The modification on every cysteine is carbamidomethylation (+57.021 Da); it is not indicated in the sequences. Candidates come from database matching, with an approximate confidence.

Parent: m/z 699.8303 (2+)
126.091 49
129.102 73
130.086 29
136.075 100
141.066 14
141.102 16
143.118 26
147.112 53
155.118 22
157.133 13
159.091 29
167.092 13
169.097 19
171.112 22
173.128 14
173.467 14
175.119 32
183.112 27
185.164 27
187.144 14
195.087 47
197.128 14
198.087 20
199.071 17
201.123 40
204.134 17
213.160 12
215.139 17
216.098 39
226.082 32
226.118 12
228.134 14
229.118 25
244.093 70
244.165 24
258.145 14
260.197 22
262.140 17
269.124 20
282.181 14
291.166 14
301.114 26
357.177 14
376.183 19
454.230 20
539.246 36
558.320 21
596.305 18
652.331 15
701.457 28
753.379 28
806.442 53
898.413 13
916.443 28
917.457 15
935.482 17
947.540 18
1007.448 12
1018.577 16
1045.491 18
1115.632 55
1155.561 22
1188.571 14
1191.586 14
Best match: NEGYEPIAAYSGK
How sure: 99%
Next best: nothing close
Mods: none
Intensity explained: 37%
Bonds covered: 9 of 12
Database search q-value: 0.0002
Measured neutral mass: 1397.646 Da
Order taken from the database: N1-E2, P6-I7
Assigned peaks: y1-18 129.102, y1-17 130.086, imm. Y 136.075, y1 147.112, y2 204.134, a2 216.098, b2-18 226.082, b2 244.093, internal PIA 282.181, y3 291.166, b3 301.114, y4 454.230, y6 596.305, y8 806.442, y9 935.482, y11 1155.561

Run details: Enzyme: trypsin. How were the spectra acquired? On Orbitrap Fusion, using HCD.